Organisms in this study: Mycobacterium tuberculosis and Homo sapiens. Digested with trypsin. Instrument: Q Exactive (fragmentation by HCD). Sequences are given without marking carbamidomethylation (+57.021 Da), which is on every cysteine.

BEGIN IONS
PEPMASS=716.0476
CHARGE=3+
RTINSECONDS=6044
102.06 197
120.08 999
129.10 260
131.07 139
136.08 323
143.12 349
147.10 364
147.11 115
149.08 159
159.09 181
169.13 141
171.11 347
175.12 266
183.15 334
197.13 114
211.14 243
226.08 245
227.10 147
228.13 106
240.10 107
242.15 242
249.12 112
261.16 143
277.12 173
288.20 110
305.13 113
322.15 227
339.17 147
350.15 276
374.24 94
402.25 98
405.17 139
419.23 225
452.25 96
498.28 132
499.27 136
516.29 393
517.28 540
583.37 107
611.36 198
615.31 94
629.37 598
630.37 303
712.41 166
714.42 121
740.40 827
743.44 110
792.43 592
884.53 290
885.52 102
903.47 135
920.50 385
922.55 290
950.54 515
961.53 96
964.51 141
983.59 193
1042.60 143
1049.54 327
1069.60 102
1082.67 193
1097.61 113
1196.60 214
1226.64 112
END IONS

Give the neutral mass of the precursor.
The value is 2145.121 Da, the product of (m/z − 1.00728) and 3.

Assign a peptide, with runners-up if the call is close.
VRQNLEPLFEQYINNLR
Conf.: 0.99

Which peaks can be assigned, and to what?
102.06 Imm-E | 120.08 b2-NH3(2+) | 136.08 Imm-Y | 175.12 y1 | 183.15 internal-PL-CO | 211.14 internal-PL | 227.10 internal-EP | 228.13 internal-NL | 249.12 internal-FE-CO | 277.12 internal-FE | 288.20 y2 | 402.25 y3 | 405.17 internal-FEQ | 419.23 b7(2+) | 498.28 b4 | 499.27 y4-NH3 | 516.29 y4 | 583.37 a5 | 611.36 b5 | 615.31 internal-PLFEQ | 629.37 y5 | 712.41 a6 | 740.40 b6 | 792.43 y6 | 903.47 y7-NH3 | 920.50 y7 | 922.55 a8 | 950.54 b8 | 1049.54 y8 | 1097.61 b9 | 1196.60 y9

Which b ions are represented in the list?
b4, b5, b6, b7, b8 and b9.